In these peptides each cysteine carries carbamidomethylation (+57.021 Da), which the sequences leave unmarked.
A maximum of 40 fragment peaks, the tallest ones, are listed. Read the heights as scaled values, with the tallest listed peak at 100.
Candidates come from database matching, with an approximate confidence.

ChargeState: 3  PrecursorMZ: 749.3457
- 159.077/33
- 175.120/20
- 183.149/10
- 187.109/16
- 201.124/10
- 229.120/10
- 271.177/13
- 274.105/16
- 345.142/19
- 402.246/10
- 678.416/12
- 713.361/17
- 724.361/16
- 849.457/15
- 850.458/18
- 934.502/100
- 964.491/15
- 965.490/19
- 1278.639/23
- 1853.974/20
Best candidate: ASADVDDFFSNLDGDKFNLR (90%)
PTMs: none
Calculated monoisotopic mass: 2245.0287 Da
Mass error: -6.0 ppm
Intensity explained: 49%
Bond coverage: 8 of 19
Protein: Uncharacterized protein (THAPSDRAFT_22547, B8C1S0)
Residues the ladder does not order: A1-S2, A3-D4, V5-F8, S10-L12, G14-F17, N18-L19
Labelled peaks: {"159.077": "b2+", "175.120": "y1+", "201.124": "internal LD-CO", "229.120": "internal LD", "271.177": "y2-NH3+", "274.105": "internal SAD", "345.142": "b4+", "402.246": "y3+", "713.361": "y12++", "849.457": "y7+", "964.491": "y8+", "1278.639": "y11+"}

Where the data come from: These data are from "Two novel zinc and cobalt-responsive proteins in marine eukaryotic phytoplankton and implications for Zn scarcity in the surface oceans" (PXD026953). Sample conditions: organism: Thalassiosira pseudonana; strain: CCMP1335; material: whole cells; treatment: cobalt added (no zinc); time: log phase; medium: EDTA-buffered trace metal seawater medium. The proteins had been digested by trypsin. Spectra from Q Exactive.